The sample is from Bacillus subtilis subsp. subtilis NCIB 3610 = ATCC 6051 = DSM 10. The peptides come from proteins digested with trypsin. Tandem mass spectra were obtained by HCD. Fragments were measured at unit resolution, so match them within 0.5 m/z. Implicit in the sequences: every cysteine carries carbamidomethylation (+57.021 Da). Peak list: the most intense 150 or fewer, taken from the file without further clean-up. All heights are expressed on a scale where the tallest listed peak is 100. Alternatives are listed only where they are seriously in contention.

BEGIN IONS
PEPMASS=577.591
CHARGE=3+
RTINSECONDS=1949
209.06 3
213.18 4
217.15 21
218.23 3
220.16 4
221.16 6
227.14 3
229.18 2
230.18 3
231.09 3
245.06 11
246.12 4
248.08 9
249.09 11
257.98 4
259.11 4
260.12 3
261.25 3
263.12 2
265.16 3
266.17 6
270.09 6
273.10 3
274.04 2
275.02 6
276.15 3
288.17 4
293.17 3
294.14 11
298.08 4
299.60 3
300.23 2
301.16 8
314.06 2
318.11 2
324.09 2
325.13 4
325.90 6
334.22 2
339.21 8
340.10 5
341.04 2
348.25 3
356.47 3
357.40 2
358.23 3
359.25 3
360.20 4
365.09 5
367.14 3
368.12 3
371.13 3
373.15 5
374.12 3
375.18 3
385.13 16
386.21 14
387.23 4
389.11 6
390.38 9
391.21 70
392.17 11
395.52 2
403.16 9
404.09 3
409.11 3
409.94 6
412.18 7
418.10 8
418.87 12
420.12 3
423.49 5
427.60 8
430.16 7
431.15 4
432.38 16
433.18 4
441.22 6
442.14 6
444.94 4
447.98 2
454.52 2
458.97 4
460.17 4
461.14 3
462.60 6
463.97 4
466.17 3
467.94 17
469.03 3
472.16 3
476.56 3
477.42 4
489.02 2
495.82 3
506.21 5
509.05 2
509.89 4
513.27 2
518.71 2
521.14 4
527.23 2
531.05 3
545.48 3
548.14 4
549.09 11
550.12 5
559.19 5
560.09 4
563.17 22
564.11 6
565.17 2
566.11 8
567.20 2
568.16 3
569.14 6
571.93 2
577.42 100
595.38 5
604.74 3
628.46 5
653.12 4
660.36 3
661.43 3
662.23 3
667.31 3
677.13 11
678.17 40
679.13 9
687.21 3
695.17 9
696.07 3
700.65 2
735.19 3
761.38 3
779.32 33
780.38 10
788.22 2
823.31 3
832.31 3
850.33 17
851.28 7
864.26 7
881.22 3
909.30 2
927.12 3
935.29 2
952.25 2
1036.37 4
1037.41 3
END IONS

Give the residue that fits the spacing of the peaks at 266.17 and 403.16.
Gap: 136.99 | Match: histidine (H) | Residue mass: 137.06

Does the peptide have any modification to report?
No.

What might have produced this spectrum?
QHHYEWATDGDPFK, 0.99

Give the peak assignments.
* 248.08 = b2-H2O
* 249.09 = b2-NH3
* 266.17 = b2
* 294.14 = y2
* 385.13 = b3-H2O
* 390.38 = y7++ or b9+++
* 391.21 = y3
* 392.17 = y3 isotope
* 403.16 = b3
* 404.09 = b3 isotope
* 441.22 = b6++
* 506.21 = y4
* 563.17 = y5
* 564.11 = y5 isotope
* 566.11 = b4
* 567.20 = b4 isotope
* 678.17 = y6
* 679.13 = y6 isotope
* 695.17 = b5
* 696.07 = b5 isotope
* 779.32 = y7
* 780.38 = y7 isotope
* 850.33 = y8
* 851.28 = y8 isotope
* 864.26 = b6-NH3

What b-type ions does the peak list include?
b2, b3, b4, b5 and b6.